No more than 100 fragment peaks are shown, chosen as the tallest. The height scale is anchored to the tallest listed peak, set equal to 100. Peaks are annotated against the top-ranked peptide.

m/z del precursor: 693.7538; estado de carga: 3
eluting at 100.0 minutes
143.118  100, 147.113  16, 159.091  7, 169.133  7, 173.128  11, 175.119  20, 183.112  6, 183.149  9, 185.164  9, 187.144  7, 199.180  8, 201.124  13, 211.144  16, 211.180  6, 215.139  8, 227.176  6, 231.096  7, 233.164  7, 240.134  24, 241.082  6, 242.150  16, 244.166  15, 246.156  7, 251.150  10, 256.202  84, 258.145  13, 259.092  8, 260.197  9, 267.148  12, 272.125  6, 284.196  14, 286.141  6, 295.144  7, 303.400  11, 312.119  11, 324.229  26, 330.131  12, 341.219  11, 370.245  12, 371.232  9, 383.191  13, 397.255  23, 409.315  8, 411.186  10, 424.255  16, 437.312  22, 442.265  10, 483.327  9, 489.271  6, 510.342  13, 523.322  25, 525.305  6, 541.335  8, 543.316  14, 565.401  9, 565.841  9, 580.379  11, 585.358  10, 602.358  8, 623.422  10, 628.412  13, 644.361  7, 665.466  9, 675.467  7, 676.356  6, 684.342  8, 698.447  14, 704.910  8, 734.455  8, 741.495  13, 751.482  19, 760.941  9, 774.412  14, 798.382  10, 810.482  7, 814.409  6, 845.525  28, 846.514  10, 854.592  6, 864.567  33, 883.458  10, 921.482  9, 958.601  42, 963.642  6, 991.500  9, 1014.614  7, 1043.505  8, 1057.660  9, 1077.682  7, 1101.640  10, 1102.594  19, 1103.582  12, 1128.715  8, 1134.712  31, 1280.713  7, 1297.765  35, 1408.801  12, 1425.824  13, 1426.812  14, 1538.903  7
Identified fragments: [(147.113, "y1"), (260.197, "y2"), (397.255, "y3"), (510.342, "y4"), (623.422, "y5"), (751.482, "y6"), (864.567, "y7"), (963.642, "y8"), (1077.682, "y9"), (1134.712, "y10"), (1297.765, "y11"), (1425.824, "y12"), (1538.903, "y13"), (284.196, "b2"), (341.219, "b3"), (442.265, "b4"), (541.335, "b5"), (734.455, "y6-NH3"), (1408.801, "y12-NH3"), (424.255, "b4-H2O"), (523.322, "b5-H2O"), (143.118, "a1"), (256.202, "a2"), (240.134, "internal GTV-H2O"), (258.145, "internal GTV")]
Peptide call: (cam)-LLGTVIQYGNVIQLLHLK [medium, 70%]
Measured neutral mass: 2078.240 Da

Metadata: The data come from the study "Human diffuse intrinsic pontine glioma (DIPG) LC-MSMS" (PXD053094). Organism: Homo sapiens. Conditions of this sample: material: anti-Flag immunoprecipitate from whole-cell lysate; extract: Flag affinity pull-down, SDS-PAGE gel bands. Peptides were produced with trypsin as the protease. Mass spectrometer: Q Exactive HF. Fragmentation method: HCD.